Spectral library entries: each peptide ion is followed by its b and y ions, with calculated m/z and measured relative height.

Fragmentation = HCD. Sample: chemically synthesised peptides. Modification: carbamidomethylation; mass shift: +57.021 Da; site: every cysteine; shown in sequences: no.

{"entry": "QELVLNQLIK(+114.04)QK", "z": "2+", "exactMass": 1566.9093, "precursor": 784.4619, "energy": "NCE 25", "ions": {"1098.6630": [100, "y8"], "985.5789": [83, "y7"], "517.3093": [58, "y3"], "371.1925": [40, "b3"], "1197.7313": [38, "y9"], "258.1085": [29, "b2"], "470.2609": [28, "b4"], "630.3933": [28, "y4"], "871.5359": [27, "y6"], "743.4774": [24, "y5"], "275.1714": [15, "y2"], "1310.8154": [15, "y10"], "655.9114": [14, "y10++"], "938.5306": [10, "b8"], "1051.6146": [9, "b9"], "1293.7526": [8, "b10"], "583.3450": [7, "b5"], "697.3879": [7, "b6"], "825.4465": [7, "b7"], "147.1128": [6, "y1"]}}

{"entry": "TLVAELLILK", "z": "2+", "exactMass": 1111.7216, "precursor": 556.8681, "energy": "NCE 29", "ions": {"898.5972": [100, "y8"], "215.1390": [85, "b2"], "799.5287": [71, "y7"], "728.4916": [21, "y6"], "260.1969": [14, "y2"], "147.1128": [11, "y1"], "314.2074": [11, "b3"], "373.2809": [11, "y3"], "599.4490": [8, "y5"], "486.3650": [6, "y4"], "385.2445": [3, "b4"], "449.8022": [3, "y8++"], "1011.6813": [3, "y9"]}}

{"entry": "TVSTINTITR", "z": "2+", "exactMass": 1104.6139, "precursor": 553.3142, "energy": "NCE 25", "ions": {"905.5051": [100, "y8"], "201.1234": [53, "b2"], "604.3413": [22, "y5"], "717.4254": [12, "y6"], "818.4730": [11, "y7"], "288.1554": [7, "b3"], "453.2562": [7, "y8++"], "490.2984": [5, "y4"], "276.1666": [3, "y2"], "175.1190": [2, "y1"], "359.2163": [2, "y6++"], "389.2031": [2, "b4"], "389.2507": [2, "y3"], "502.2871": [1, "b5"], "502.7904": [1, "y9++"]}}